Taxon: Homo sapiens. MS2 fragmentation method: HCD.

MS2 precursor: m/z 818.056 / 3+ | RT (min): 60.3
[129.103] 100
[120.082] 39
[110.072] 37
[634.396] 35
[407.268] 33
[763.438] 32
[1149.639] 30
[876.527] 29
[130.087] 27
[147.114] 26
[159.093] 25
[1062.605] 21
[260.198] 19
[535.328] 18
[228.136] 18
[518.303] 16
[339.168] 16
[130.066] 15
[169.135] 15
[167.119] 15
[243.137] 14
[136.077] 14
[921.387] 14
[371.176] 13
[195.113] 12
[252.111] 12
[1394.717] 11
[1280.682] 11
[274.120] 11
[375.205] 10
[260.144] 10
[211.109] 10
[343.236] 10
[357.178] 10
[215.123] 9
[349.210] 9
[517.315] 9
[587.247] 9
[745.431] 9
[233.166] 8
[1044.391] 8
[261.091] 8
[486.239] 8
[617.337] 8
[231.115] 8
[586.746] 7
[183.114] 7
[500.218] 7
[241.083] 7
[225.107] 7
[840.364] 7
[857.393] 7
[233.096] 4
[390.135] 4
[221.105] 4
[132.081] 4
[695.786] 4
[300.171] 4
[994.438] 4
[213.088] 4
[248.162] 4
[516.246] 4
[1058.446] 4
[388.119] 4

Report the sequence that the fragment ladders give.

Precursor (3+) at m/z 818.056: neutral mass 2451.146 Da.

Take water plus a proton (19.018) as the start and read the y series from the C-terminus:
y1 147.114: +128.096 = K
y2 260.198: +113.084 = L/I
y3 407.268: +147.070 = F
y4 535.328: +128.060 = Q
y5 634.396: +99.068 = V
y6 763.438: +129.042 = E
y7 876.527: +113.089 = L/I
y8 1062.605: +186.078 = W
y9 1149.639: +87.034 = S
y10 1280.682: +131.043 = M
y11 1394.717: +114.035 = N
Intact peptide (MH+) less the final y ion: 1057.44 = a gap (residues unknown)

b ladder, read from the N-terminal end, beginning with a proton (1.007):
b2 260.144: +259.137 = a gap that may be K + M (this step gives no order)
b 921.387: +661.243 = a gap (residues unknown)
b 1058.446: +137.059 = H

Reading, N- to C-terminus: {259.137}{661.243}HNMSWLEVQFLK (unresolved stretches are given as masses). I and L are not distinguished.

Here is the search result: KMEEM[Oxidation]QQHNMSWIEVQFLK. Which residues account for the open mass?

The gap of 259.137 is KM, calculated 259.135.
The gap of 661.243 is EEM[Oxidation]QQ, calculated 661.238.
Whole peptide: calculated 2451.139 Da, measured 2451.146.

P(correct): 98%
Fragment annotation: y1+ 147.114 | y2+ 260.198 | y3+ 407.268 | y4+ 535.328 | y5+ 634.396 | y6+ 763.438 | y7+ 876.527 | y8+ 1062.605 | y9+ 1149.639 | y10+ 1280.682 | y11+ 1394.717 | b2+ 260.144 | b7+ 921.387 | b8+ 1058.446 | b9++ 586.746 | b11++ 695.786 | y1-H2O+ 129.103 | y1-NH3+ 130.087 | y4-H2O+ 517.315 | y4-NH3+ 518.303 | y6-H2O+ 745.431 | b3-H2O+ 371.176 | b4-H2O+ 500.218 | b7-CH4SO+ 857.393 | int(VQ) 228.136 | int(ME-CO) 233.096 | int(IE) 243.137 | int(HN) 252.111 | int(ME) 261.091 | int(SW) 274.120 | int(WI) 300.171 | int(EVQ-H2O) 339.168 | int(EVQ) 357.178 | int(VQF) 375.205 | int(MEE) 390.135 | int(SWIE) 516.246 | immonium H 110.072 | immonium F 120.082 | immonium W 159.093 | b9++ M+1 587.247